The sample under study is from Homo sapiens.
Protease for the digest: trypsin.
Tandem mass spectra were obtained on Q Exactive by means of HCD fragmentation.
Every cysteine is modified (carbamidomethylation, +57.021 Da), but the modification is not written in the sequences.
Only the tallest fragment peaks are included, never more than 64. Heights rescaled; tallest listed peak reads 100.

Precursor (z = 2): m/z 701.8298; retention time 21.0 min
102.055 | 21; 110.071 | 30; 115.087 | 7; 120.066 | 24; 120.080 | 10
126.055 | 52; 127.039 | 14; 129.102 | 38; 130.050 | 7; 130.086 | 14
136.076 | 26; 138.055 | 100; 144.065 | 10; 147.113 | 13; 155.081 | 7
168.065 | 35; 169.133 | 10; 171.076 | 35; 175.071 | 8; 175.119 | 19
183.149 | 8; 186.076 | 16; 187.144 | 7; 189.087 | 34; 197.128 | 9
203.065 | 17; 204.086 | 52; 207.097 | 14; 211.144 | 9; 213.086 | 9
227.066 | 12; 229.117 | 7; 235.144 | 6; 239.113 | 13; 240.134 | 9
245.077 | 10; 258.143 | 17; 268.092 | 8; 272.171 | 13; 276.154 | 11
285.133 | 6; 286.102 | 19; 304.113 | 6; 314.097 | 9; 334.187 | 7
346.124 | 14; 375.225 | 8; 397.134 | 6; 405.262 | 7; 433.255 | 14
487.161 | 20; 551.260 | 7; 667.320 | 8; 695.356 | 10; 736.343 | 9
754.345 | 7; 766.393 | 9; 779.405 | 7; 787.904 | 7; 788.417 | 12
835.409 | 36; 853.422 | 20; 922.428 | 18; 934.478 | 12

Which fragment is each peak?
120.07 (y1 +T), 207.10 (y2 +S), 197.13 (b2 +VP), 433.26 (b4 +VH), 695.36 (b6 +FD), 766.39 (b7 +A), 853.42 (b8 +S), 102.06 (y1-18), 189.09 (y2-18), 304.11 (y3-18), 835.41 (b8-18), 934.48 (b9-18), 169.13 (a2), 405.26 (a4), 240.13 (internal-ASV-18), 258.14 (internal-ASV), 334.19 (internal-PVH), 667.32 (internal-PVHFDA), 110.07 (immonium H), 120.08 (immonium F)

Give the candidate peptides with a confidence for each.
VPVHFDASVEDST
Est. probability: 0.99

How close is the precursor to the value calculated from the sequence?
That is an error of +2.7 ppm, since the calculated m/z is 701.8279.

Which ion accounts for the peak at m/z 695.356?
m/z 695.356 = b6; the first 6 residues (VPVHFD), charge 1+.

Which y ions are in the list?
y1 and y2.